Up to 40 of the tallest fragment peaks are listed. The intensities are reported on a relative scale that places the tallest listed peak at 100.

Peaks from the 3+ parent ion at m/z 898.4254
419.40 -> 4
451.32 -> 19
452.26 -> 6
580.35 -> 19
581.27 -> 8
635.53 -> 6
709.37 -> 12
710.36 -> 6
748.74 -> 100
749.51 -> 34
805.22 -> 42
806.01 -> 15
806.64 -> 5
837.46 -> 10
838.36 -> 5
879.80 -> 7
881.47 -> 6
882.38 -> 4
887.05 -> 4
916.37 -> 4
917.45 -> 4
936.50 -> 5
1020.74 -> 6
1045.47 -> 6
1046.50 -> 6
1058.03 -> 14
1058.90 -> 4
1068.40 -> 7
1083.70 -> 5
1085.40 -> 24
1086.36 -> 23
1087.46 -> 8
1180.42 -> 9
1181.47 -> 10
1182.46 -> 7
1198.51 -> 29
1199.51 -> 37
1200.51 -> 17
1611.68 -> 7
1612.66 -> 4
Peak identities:
mz,ion
419.40,y4++
451.32,y1
452.26,y1 13C
580.35,y2
581.27,y2 13C
635.53,y7++
709.37,y3
710.36,y3 13C
748.74,y9++
805.22,y10++
837.46,y4
838.36,y4 13C
881.47,b7-H2O
936.50,y5
1068.40,b9-NH3
1083.70,y6
1085.40,b9
1180.42,b10-H2O
1181.47,b10-NH3
1182.46,b10-NH3 13C
1198.51,b10
Candidate: YTFNEDEGELPEWFVQEEK[TMTpro]
Certainty: 99%
Chemical formula: C117[13C]7H174N24[15N]2O41 | Precursor mass error: +1.4 ppm | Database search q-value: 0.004 | Organism: Homo sapiens

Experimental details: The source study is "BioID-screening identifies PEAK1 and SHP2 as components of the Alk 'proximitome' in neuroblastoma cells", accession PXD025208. The sample was sourced from Homo sapiens. Recorded for this sample: strain: neuroblastoma cell line expressing inducible ALK-BirA*; material: cells; extract: streptavidin pull-down of biotinylated proteins. Proteins were proteolysed with trypsin. Spectra from Orbitrap Fusion Lumos, fragmentation method CID. Fragment masses are of low resolution, good to about 0.5 m/z.